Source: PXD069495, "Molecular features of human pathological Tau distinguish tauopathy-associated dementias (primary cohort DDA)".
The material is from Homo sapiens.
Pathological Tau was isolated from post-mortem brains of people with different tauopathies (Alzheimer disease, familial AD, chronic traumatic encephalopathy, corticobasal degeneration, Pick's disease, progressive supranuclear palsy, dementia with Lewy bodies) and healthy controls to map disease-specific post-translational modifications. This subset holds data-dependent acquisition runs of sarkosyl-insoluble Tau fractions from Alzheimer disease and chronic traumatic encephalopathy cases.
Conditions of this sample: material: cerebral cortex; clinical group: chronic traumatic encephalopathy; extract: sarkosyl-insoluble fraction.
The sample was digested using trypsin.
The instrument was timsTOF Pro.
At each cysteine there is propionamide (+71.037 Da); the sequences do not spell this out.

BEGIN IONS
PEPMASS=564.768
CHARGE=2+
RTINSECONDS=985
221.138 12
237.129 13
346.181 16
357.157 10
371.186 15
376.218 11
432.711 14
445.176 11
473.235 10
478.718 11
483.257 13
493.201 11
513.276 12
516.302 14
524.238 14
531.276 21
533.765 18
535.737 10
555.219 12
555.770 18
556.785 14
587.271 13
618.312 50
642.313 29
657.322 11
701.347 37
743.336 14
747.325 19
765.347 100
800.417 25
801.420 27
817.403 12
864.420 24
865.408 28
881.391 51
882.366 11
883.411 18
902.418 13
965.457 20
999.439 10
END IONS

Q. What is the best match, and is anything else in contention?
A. YTVM[+15.9949]SGTPEK
Conf.: 99%

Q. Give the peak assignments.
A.
346.18  b3-H2O
432.71  y8++
513.28  y5-H2O
531.28  y5
555.77  precursor-H2O++
618.31  y6
701.35  y7-CH4SO
747.33  y7-H2O
765.35  y7
800.42  y8-CH4SO
864.42  y8
965.46  y9

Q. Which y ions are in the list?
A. y5, y6, y7, y8 and y9.

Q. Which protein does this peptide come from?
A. Rap guanine nucleotide exchange factor 3 (RAPGEF3, O95398), residues 386 to 395; the same sequence is also encoded elsewhere (other genes: 1).